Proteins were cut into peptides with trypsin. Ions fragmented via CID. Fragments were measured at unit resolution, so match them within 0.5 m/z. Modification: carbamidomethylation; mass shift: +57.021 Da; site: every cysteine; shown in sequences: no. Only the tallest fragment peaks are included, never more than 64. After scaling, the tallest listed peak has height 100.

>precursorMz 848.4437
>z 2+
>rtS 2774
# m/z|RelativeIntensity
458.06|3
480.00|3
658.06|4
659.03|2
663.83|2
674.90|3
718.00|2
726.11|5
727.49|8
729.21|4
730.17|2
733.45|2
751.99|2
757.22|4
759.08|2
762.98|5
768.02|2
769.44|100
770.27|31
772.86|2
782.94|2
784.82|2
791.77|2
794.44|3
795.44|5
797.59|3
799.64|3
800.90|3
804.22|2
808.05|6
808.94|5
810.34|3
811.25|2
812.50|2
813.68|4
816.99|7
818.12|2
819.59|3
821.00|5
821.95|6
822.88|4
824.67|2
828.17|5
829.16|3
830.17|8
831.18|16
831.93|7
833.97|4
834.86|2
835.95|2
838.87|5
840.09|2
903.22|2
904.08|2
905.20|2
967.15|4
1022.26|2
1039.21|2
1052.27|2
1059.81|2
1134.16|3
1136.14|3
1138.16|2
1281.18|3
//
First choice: no confident match